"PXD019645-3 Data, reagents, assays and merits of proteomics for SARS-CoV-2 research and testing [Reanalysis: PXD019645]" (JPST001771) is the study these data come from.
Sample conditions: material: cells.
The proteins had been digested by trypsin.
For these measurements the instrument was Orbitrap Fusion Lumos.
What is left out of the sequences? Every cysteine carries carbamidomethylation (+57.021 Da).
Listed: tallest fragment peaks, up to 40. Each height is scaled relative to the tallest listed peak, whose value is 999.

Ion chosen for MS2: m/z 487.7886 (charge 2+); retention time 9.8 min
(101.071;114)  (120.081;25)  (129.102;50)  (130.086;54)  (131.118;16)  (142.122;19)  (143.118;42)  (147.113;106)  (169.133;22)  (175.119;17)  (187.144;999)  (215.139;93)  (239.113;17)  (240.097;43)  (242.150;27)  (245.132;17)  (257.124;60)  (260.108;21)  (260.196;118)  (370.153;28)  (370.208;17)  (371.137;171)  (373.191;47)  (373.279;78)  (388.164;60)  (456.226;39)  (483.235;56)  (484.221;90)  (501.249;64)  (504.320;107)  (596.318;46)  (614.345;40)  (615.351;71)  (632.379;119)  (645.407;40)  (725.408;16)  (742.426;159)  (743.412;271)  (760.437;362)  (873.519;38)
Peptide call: TLQQMLLK
How sure: very strong, 99%
Mods: none; Formula: C43H79N11O12S; Calculated mass: 973.5630 Da; Intensity explained: 77%; Backbone bonds with an ion: 7 of 7; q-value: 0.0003; Order not shown by the fragments: none
Ions assigned: 101.071 -> imm. Q | 129.102 -> y1-H2O | 130.086 -> y1-NH3 | 147.113 -> y1 | 187.144 -> a2 | 215.139 -> b2 | 242.150 -> internal-LQ | 245.132 -> internal-ML | 257.124 -> internal-QQ | 260.108 -> internal-QM | 260.196 -> y2 | 370.208 -> internal-LQQ | 373.191 -> internal-QML | 373.279 -> y3 | 388.164 -> internal-QQM | 501.249 -> internal-LQQM | 504.320 -> y4 | 615.351 -> y5-NH3 | 632.379 -> y5 | 743.412 -> y6-NH3 | 760.437 -> y6 | 873.519 -> y7